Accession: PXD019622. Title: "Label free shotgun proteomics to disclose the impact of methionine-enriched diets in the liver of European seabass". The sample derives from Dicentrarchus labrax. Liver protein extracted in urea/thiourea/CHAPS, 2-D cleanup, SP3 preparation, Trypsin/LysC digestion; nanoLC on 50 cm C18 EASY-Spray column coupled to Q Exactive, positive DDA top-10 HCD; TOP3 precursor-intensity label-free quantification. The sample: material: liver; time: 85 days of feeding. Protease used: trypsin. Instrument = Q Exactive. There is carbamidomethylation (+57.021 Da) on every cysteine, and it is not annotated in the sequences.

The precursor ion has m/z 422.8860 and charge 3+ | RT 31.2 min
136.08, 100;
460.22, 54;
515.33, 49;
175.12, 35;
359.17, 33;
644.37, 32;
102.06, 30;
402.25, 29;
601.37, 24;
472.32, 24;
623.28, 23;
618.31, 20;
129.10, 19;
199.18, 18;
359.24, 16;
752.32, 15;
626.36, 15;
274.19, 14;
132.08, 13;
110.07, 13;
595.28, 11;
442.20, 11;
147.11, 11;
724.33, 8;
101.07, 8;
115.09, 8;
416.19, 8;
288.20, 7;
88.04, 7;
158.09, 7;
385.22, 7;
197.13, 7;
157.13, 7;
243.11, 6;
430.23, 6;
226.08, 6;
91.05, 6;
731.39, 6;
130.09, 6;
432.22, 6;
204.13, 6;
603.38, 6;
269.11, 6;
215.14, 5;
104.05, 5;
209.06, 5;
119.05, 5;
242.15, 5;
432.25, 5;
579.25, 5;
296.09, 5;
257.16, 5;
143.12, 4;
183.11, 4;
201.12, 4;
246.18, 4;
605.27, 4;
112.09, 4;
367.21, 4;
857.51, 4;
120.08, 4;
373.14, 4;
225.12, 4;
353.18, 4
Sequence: RSDTYELQVR, probability 99%
PTMs: none; Explained intensity: 61%; Backbone bonds with an ion: 7 of 9; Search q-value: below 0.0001; Protein match: Dolichyl-diphosphooligosaccharide--protein glycosyltransferase subunit MAGT1 (LOC127375261, A0A8C4HUA2); Location: 142-151; Organism: Dicentrarchus labrax; Measured neutral mass: 1265.636 Da
Ions assigned: 88.04 is imm(D) | 101.07 is imm(Q) | 102.06 is imm(E) | 112.09 is imm(R-NH3) | 136.08 is imm(Y) | 158.09 is y1-NH3 | 175.12 is y1 | 242.15 is internal-LQ | 257.16 is y2-NH3 | 274.19 is y2 | 359.17 is b3 | 385.22 is y3-NH3 | 402.25 is y3 | 432.22 is a4 | 442.20 is b4-H2O | 460.22 is b4 | 515.33 is y4 | 595.28 is a5 | 605.27 is b5-H2O | 623.28 is b5 | 626.36 is y5-H2O | 644.37 is y5 | 724.33 is a6 | 752.32 is b6